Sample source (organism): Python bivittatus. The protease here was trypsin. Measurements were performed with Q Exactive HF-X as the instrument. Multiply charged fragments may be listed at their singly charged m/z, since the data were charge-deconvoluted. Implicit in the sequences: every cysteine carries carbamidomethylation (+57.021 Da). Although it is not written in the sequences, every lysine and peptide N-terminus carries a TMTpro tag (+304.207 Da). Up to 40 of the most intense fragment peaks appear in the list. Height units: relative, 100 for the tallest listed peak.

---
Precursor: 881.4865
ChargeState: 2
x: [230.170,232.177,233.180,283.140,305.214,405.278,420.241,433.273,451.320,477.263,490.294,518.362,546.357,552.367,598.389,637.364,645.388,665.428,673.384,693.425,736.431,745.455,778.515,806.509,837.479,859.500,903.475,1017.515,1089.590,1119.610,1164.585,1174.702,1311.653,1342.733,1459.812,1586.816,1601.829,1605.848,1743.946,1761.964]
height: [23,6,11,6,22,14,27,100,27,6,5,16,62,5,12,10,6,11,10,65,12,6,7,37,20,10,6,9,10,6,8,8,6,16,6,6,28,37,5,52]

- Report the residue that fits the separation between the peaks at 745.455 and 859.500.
  gap=114.045; residue=asparagine (N); residue mass=114.043

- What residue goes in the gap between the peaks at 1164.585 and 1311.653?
  The residue matching the gap of 147.068 is phenylalanine (F), residue mass 147.068.

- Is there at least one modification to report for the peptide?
  No, none.

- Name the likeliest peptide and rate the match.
  * DGPVTENFFK [high]

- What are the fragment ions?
  y1 at 451.320, y2 at 598.389, y3 at 745.455, y4 at 859.500, y6 at 1089.590, y9 at 1342.733, b1 at 420.241, b2 at 477.263, b4 at 673.384, b6 at 903.475, b7 at 1017.515, b8 at 1164.585, b9 at 1311.653, a4 at 645.388, p at 1761.964, whole tag at 305.214

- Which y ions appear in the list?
  y1, y2, y3, y4, y6 and y9.